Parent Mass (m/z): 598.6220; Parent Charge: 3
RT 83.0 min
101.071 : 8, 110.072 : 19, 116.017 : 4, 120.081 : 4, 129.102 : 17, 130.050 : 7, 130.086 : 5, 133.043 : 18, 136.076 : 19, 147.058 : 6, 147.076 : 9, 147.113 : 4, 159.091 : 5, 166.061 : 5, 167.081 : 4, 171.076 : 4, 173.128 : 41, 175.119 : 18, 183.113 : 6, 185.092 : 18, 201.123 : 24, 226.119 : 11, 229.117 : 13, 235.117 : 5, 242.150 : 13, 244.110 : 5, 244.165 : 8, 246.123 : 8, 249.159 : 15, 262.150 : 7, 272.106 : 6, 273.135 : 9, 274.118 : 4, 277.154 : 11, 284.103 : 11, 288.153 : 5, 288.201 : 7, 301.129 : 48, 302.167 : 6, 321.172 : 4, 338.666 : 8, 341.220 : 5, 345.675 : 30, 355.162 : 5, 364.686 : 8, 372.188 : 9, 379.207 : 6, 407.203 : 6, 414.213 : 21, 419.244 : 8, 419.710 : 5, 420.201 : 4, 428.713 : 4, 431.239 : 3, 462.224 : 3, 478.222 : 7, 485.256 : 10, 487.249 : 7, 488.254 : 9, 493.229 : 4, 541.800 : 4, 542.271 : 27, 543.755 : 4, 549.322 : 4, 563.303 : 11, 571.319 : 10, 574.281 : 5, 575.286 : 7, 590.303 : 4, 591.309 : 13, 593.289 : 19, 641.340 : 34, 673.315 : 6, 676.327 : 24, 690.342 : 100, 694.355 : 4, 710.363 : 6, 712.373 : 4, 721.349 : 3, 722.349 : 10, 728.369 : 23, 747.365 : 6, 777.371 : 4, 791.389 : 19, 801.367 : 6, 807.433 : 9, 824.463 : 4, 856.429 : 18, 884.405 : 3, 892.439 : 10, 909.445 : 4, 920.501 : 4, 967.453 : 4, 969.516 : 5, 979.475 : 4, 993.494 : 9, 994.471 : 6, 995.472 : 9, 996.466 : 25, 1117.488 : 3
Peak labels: 690.342 y5+ | 301.129 b2+ | 641.340 b5+ | 345.675 y5++ | 542.271 b4+ | 414.213 b3+ | 136.076 imm Y | 110.072 imm H | 593.289 y4+ | 791.389 y6+ | 133.043 imm C(cam) | 175.119 y1+ | 892.439 y7+ | 993.494 y8+ | 273.135 a2+ | 419.244 y3+ | 101.071 imm Q | 288.201 y2+ | 673.315 y5-NH3+ | 747.365 y12++ | 801.367 b6+ | 379.207 HIQ internal | 341.220 IQV internal | 543.755 b9-H2O++ | 321.172 b5++ | 493.229 b8-H2O++ | 884.405 b7-H2O+
Proposed peptides:
* YHIQVC[Carbamidomethyl]TTTPC[Propionamide]MLR (high)
Mods: carbamidomethylation on C6 and propionamide on C11; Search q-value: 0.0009; Source protein: NADH dehydrogenase [ubiquinone] flavoprotein 2, mitochondrial (Ndufv2, Q9D6J6); Position in protein: 129-142; Species: Mus musculus; Observed mass: 1792.844 Da

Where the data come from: The biological material was derived from Mus musculus. Conditions of this sample: genotype: wild type; material: heart; extract: integral membrane fraction (carbonate-extracted); time: adult. enzyme=trypsin.